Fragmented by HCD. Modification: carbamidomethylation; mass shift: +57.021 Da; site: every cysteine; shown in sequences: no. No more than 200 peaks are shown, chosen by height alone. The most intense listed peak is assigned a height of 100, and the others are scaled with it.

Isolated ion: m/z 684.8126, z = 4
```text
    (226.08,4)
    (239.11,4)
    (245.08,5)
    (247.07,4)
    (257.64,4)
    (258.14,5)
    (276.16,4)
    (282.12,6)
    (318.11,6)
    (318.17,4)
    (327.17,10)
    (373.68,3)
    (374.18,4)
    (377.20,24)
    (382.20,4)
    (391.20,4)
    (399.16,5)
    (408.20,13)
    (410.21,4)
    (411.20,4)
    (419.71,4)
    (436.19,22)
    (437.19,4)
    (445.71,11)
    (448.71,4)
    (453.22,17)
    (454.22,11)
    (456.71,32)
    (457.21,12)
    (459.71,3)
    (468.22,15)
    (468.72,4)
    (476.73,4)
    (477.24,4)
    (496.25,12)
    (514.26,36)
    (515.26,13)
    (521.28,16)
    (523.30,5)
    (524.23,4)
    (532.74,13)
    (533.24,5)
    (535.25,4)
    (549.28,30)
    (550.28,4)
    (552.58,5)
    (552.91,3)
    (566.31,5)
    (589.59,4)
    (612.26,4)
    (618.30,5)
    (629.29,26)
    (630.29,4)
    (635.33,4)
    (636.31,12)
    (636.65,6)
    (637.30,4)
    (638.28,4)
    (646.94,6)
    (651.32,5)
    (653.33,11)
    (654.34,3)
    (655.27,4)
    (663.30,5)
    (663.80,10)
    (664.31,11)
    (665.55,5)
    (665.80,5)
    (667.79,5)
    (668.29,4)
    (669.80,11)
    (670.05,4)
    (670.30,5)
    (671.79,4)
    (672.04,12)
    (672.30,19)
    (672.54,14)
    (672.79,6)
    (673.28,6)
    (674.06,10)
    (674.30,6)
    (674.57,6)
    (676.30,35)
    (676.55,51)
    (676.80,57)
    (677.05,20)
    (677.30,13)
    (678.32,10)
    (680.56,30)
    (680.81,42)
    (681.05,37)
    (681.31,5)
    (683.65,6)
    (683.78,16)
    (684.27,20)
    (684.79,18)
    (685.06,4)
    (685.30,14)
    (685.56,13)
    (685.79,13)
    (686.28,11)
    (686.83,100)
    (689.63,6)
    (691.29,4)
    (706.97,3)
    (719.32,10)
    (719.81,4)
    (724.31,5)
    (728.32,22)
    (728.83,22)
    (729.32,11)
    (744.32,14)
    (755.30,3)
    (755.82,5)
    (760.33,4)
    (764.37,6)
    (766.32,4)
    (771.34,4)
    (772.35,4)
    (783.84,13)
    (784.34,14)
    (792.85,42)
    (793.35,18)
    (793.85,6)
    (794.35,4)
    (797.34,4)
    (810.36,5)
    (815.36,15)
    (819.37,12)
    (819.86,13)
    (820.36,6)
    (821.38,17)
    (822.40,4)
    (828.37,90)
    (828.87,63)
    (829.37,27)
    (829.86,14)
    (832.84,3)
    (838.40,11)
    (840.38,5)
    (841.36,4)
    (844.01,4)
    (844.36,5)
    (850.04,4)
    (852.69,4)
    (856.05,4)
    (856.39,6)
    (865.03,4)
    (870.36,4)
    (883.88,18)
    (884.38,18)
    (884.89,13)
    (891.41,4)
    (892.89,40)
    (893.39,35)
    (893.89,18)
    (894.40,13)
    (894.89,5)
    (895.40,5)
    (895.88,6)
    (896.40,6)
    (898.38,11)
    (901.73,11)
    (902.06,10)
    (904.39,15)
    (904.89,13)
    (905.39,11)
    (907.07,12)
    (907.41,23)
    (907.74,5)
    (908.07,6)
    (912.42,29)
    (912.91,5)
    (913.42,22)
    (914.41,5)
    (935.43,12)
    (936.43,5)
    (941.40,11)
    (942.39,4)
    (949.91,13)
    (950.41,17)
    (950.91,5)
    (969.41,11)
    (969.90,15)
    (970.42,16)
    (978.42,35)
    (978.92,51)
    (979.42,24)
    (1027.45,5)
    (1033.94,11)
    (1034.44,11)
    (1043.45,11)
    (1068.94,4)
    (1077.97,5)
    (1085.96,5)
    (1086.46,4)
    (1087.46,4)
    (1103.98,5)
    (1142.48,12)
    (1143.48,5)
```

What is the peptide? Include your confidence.
- [Carbamyl]-KGSHISQGNEAEEREEPWDHTEK - 99%

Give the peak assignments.
276.16: y2 +EK; 377.20: y3 +T; 514.26: y4 +H; 257.64: y4++; 629.29: y5 +D; 815.36: y6 +W; 912.42: y7 +P; 456.71: y7++; 663.80: y10++ +REE; 728.32: y11++ +E; 792.85: y12++ +E; 828.37: y13++ +A; 552.58: y13+++; 892.89: y14++ +E; 949.91: y15++ +N; 978.42: y16++ +G; 1085.96: y18++ +SQ; 724.31: y18+++; 453.22: b4; 566.31: b5 +I; 653.33: b6 +S; 327.17: b6++; 391.20: b7++ +Q; 838.40: b8 +G; 419.71: b8++; 476.73: b9++ +N; 912.91: b16++; 258.14: y2-H2O; 496.25: y4-H2O; 612.26: y5-NH3; 797.34: y6-H2O; 719.32: y11-H2O++; 783.84: y12-H2O++; 784.34: y12-NH3++; 819.37: y13-H2O++; 819.86: y13-NH3++; 883.88: y14-H2O++; 941.40: y15-NH3++; 969.41: y16-H2O++; 969.90: y16-NH3++; 1033.94: y17-NH3++; 436.19: b4-NH3; 549.28: b5-NH3; 635.33: b6-H2O; 636.31: b6-NH3; 318.17: b6-H2O++; 764.37: b7-NH3; 382.20: b7-H2O++; 821.38: b8-NH3; 411.20: b8-NH3++; 935.43: b9-NH3; 468.22: b9-NH3++; 532.74: b10-NH3++; 904.39: b16-NH3++; 680.56: precursor-NH3++++; 239.11: internal-HT; 282.12: internal-GSH; 399.16: internal-PWD; 457.21: y7++ M+1; 468.72: b9-NH3++ M+1; 515.26: y4 M+1; 533.24: b10-NH3++ M+1; 550.28: b5-NH3 M+1; 552.91: y13+++ M+1; 630.29: y5 M+1; 654.34: b6 M+1; 680.81: precursor-NH3++++ M+1; 681.05: precursor-NH3++++ M+2; 681.31: precursor-NH3++++ M+3; 719.81: y11-H2O++ M+1; 728.83: y11++ M+1; 729.32: y11++ M+2; 793.35: y12++ M+1; 793.85: y12++ M+2; 794.35: y12++ M+3; 820.36: y13-NH3++ M+1; 828.87: y13++ M+1; 829.37: y13++ M+2; 884.38: y14-H2O++ M+1; 884.89: y14-H2O++ M+2; 893.39: y14++ M+1; 893.89: y14++ M+2; 904.89: b16-NH3++ M+1; 905.39: b16-NH3++ M+2; 913.42: y7 M+1; 936.43: b9-NH3 M+1; 950.41: y15++ M+1; 950.91: y15++ M+2; 978.92: y16++ M+1; 979.42: y16++ M+2; 1034.44: y17-NH3++ M+1; 1086.46: y18++ M+1